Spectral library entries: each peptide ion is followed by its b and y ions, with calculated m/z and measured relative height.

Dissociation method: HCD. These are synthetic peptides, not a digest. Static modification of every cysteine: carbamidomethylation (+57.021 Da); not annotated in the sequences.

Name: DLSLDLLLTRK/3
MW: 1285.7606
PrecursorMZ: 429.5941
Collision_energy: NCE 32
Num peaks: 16
147.11 185 y1
229.12 470 b2
259.18 55 y4^2
303.21 81 y2
315.72 117 y5^2
316.15 969 b3
372.26 65 y6^2
404.26 442 y3
429.23 339 b4
429.77 259 y7^2
486.32 131 y8^2
517.35 999 y4
529.83 430 y9^2
630.43 859 y5
743.51 373 y6
858.54 859 y7

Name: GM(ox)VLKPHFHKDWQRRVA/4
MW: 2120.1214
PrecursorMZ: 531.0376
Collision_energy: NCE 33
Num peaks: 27
205.06 581 b2
304.13 145 b3
315.20 6 y5^2
345.22 8 y3
390.22 29 b7^2
399.22 109 y9^3
408.24 739 y6^2
417.22 23 b4
448.24 189 y10^3
463.75 10 b8^2
465.75 57 y7^2
493.93 145 y11^3
526.28 999 y12^3
529.80 194 y8^2
568.98 439 y13^3
596.33 12 b10^2
598.33 424 y9^2
606.67 439 y14^3
639.70 796 y15^3
653.84 36 b11^2
671.86 302 y10^2
740.39 159 y11^2
779.42 36 b7
788.92 999 y12^2
815.46 40 y6
852.96 92 y13^2
909.51 16 y14^2

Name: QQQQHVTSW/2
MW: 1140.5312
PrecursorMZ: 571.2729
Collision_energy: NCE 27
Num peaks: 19
205.10 858 y1
257.12 132 b2
292.13 999 y2
325.65 38 b5^2
375.19 36 b6^2
385.18 42 b3
393.18 200 y3
425.71 88 b7^2
443.21 49 y7^2
469.23 247 b8^2
492.25 41 y4
629.30 137 y5
650.30 77 b5
749.37 161 b6
757.36 63 y6
850.42 202 b7
885.42 222 y7
937.45 122 b8
1013.48 25 y8

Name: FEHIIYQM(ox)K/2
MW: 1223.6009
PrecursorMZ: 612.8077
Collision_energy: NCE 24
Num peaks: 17
147.11 91 y1
277.12 80 b2
294.15 40 y2
414.18 317 b3
422.21 50 y3
466.24 24 b7^2
474.75 999 y7^2
527.26 185 b4
539.27 72 y8^2
585.27 223 y4
640.35 132 b5
698.35 356 y5
803.41 56 b6
811.44 250 y6
931.47 43 b7
948.50 114 y7
1078.50 29 b8

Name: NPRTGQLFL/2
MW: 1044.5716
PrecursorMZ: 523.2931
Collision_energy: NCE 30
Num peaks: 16
132.10 105 y1
212.10 5 b2
279.17 310 y2
327.67 129 b6^2
368.20 28 b3
384.21 158 b7^2
392.25 8 y3
457.75 48 b8^2
466.27 12 y8^2
469.25 8 b4
526.27 23 b5
654.33 440 b6
767.42 999 b7
834.48 12 y7
914.48 194 b8
931.54 17 y8

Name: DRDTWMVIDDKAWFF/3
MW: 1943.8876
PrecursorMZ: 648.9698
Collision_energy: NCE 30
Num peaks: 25
166.09 679 y1
272.14 13 b2
313.15 272 y2
337.65 42 b5^2
387.16 22 b3
403.17 64 b6^2
452.70 38 b7^2
488.21 80 b4
499.23 18 y3
521.26 20 y8^2
674.29 449 b5
698.37 35 y5
723.84 145 b12^2
729.35 175 y11^2
805.33 999 b6
813.39 104 y6
816.88 94 b13^2
890.41 43 b14^2
904.40 665 b7
928.42 280 y7
1017.48 162 b8
1041.50 177 y8
1132.51 59 b9
1140.57 45 y9
1247.54 55 b10

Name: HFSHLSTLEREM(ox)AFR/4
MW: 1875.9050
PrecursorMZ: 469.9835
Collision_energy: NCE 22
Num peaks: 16
175.12 15 y1
255.12 169 b4^2
285.13 33 b2
311.66 219 b5^2
355.17 211 b6^2
405.70 22 b7^2
456.90 89 y11^3
462.24 20 b8^2
477.73 85 y7^2
509.23 438 b4
534.27 92 y8^2
580.62 142 y14^3
584.79 392 y9^2
604.81 139 b10^2
628.31 999 y10^2
684.85 146 y11^2

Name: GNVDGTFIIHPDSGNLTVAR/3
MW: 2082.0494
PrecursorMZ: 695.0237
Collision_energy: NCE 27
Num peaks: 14
172.07 562 b2
271.14 175 b3
515.27 92 y10^2
583.80 290 y11^2
640.34 226 y12^2
696.88 182 y13^2
770.42 448 y14^2
820.94 165 y15^2
849.45 778 y16^2
906.97 999 y17^2
956.50 428 y18^2
1029.53 721 y10
1166.59 207 y11
1279.68 94 y12

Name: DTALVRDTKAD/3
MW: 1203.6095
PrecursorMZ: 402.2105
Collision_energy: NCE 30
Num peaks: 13
134.04 418 y1
205.08 305 y2
217.08 217 b2
333.18 42 y3
353.18 67 y6^2
402.71 477 y7^2
434.22 82 y4
459.26 833 y8^2
494.77 999 y9^2
536.29 97 b10^2
545.30 58 y10^2
656.37 147 b6
804.42 121 y7

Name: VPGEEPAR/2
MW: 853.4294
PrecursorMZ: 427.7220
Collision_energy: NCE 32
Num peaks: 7
175.12 64 y1
343.21 171 y3
378.19 999 y7^2
472.25 115 y4
601.29 62 y5
658.32 490 y6
755.37 117 y7